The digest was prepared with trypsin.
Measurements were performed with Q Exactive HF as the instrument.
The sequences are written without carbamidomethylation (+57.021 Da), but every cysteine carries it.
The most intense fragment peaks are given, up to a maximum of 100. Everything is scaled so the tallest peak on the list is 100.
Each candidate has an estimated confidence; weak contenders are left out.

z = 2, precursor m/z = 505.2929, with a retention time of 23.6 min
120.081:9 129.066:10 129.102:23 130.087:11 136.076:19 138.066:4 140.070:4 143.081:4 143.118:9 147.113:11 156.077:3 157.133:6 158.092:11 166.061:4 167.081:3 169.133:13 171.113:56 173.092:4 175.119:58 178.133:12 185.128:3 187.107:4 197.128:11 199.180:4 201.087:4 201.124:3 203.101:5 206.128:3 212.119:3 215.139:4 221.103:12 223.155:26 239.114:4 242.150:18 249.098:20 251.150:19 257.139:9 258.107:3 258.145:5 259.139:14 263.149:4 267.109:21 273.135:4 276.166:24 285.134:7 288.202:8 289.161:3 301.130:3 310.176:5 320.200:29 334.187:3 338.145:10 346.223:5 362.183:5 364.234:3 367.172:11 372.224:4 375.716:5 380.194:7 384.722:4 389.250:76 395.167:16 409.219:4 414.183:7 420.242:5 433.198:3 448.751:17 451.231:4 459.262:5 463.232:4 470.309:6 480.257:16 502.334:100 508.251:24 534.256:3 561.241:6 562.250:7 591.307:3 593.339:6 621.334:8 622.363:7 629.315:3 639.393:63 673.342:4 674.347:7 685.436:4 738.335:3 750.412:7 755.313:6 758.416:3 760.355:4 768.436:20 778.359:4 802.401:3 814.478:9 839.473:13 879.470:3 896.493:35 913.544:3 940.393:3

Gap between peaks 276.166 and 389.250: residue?
The spacing comes out at 113.084. That corresponds to leucine or isoleucine (L/I), residue mass 113.084.

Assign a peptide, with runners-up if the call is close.
LGAEHIITR
Posterior probability: 0.99
Close rivals: n/a

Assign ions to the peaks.
502.334	y4
389.250	y3
639.393	y5
175.119	y1
171.113	b2
896.493	y8
320.200	y5++
223.155	internal-HI-CO
508.251	b5
276.166	y2
267.109	internal-EH
768.436	y6
249.098	internal-EH-H2O
251.150	internal-HI
242.150	b3
448.751	y8++
480.257	a5
395.167	internal-GAEH
259.139	y2-NH3
839.473	y7
197.128	internal-IT-H2O
158.092	y1-NH3
129.066	internal-GA
338.145	internal-AEH
143.118	a2
621.334	b6
380.194	internal-EHI
622.363	y5-NH3
593.339	a6
362.183	internal-EHI-H2O
375.716	y6-H2O++
420.242	y7++
239.114	internal-EH-CO
173.092	internal-AE-CO
201.087	internal-AE
451.231	internal-AEHI
384.722	y6++
372.224	y3-NH3
215.139	internal-IT
364.234	internal-HII
258.107	internal-GAE
879.470	y8-NH3

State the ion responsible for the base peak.
Ion: y4. m/z: 502.334. Corresponds to the last 4 residues (IITR), charge 1+.